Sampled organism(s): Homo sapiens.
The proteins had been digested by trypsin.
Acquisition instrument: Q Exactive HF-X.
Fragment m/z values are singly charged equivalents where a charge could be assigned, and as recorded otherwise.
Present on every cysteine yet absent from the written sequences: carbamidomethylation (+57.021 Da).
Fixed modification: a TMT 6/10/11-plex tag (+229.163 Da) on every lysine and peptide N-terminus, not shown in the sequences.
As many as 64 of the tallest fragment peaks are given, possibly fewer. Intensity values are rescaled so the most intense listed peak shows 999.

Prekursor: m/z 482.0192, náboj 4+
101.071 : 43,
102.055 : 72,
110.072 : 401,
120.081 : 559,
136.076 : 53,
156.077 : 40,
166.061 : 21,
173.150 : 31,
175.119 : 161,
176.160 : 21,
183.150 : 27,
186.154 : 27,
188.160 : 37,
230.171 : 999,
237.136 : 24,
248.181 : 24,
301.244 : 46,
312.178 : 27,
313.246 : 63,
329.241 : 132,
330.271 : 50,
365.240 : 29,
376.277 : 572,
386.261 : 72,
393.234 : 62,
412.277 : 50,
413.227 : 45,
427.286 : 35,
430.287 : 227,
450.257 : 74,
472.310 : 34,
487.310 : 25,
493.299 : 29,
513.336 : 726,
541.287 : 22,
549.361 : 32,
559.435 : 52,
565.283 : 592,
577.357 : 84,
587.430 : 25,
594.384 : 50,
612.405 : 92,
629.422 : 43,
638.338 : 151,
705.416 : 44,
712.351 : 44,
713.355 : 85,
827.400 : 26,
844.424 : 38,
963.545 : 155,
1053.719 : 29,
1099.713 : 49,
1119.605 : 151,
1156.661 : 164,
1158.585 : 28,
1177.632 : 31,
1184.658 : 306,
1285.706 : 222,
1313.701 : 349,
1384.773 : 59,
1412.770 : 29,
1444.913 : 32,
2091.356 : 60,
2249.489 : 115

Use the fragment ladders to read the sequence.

Taking the precursor at m/z 482.0192 with its charge of 4+, we get a neutral mass of 1924.048 Da.

The y ladder begins at 19.018 (water plus a proton) and is read from the C-terminus:
y1 175.119: +156.101 = R
y2 312.178: +137.059 = H
y3 413.227: +101.049 = T
y4 541.287: +128.060 = Q
y5 638.338: +97.051 = P
y? 1119.605: +481.267 = a gap that this step does not resolve
MH+ exceeds the last y ion by 805.45, corresponding to a gap that this step does not resolve

Reading from the N-terminal end, the b series starts at a proton (1.007):
b1 329.241: +328.234 = V with the terminal +229.16
b2 430.287: +101.046 = T
b3 577.357: +147.070 = F
b4 705.416: +128.059 = Q
b? 1384.773: +679.357 = a gap that this step does not resolve

b 705.416 plus y 1119.605 differs from the neutral mass plus two protons by 101.04 = T

Together the steps give VTFQT[481.267]PQTHR, with each open stretch written as its mass.

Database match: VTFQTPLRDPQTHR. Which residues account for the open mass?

481.267 = PLRD (calculated 481.265)
Its calculated mass is 1924.048 Da, and the precursor gives 1924.048.

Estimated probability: 0.99
Identified fragments: 175.119 (y1), 312.178 (y2), 413.227 (y3), 541.287 (y4), 638.338 (y5), 1119.605 (y9), 329.241 (b1), 430.287 (b2), 577.357 (b3), 705.416 (b4), 1384.773 (b10), 412.277 (b2-H2O), 301.244 (a1), 549.361 (a3), 101.071 (immonium Q), 110.072 (immonium H), 120.081 (immonium F), 230.171 (whole tag)